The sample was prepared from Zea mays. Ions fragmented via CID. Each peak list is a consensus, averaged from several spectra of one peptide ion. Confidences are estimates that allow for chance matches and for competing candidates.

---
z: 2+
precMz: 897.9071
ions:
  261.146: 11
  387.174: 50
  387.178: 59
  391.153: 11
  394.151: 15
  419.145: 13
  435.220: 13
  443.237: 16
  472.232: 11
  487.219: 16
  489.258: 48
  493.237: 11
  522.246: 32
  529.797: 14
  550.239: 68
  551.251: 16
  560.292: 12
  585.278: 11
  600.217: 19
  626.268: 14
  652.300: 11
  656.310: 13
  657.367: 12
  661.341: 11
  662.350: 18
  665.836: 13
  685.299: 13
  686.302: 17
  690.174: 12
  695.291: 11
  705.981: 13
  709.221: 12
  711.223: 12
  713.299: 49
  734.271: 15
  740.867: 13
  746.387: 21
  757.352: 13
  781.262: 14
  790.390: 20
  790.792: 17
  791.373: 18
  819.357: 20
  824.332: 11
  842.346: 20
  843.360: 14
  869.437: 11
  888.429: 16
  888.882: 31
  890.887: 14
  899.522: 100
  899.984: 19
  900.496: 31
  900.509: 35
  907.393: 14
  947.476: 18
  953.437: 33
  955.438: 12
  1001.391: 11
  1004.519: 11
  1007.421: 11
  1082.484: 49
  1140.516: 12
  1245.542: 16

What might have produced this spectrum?
SAIDYYEYETAEVNK, 99%

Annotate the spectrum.
261.146,y2
387.178,b4
394.151,internal YET
472.232,y4-NH3
489.258,y4
522.246,a5
550.239,b5
551.251,b5 M+1
560.292,y5
661.341,y6
685.299,a6
695.291,b6-H2O
713.299,b6
790.390,y7
824.332,b7-H2O
842.346,b7
843.360,b7 M+1
888.882,precursor-H2O^2+
953.437,y8
1082.484,y9
1245.542,y10

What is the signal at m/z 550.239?
For m/z 550.239, the assignment is b5: the first 5 residues (SAIDY), charge 1+.

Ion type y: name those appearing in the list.
y2, y4, y5, y6, y7, y8, y9 and y10.

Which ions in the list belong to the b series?
b4, b5, b6 and b7.